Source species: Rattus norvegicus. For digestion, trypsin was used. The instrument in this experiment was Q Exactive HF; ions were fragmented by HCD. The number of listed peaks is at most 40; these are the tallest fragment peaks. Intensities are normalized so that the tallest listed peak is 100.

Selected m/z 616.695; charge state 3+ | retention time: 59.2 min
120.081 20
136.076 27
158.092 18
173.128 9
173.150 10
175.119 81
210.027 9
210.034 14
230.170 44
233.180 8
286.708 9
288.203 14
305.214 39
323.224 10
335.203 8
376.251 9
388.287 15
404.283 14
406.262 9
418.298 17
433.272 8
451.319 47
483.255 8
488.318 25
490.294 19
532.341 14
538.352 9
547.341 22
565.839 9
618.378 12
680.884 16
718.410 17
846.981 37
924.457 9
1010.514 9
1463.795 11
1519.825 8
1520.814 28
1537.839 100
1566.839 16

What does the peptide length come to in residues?
It has 10 residues.

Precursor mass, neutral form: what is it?
From (m/z − 1.00728) × 3 we get 1847.063 Da.

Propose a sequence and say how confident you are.
[+304.2071]-TK[+304.2071]YETELSLR
Probability: 0.99
Other possibilities: none found

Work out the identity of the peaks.
136.076  imm Y
158.092  y1-17
175.119  y1
288.203  y2
305.214  tag ion
406.262  b1
488.318  y4
565.839  b4^2+
680.884  b6^2+
718.410  y6
1010.514  y8

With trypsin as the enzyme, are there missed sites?
The count is 1, after K2.

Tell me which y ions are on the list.
y1, y2, y4, y6 and y8.

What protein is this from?
Keratin 36 (Krt36, Q6IFV5), residues 175 to 184 (shared; other genes: 4).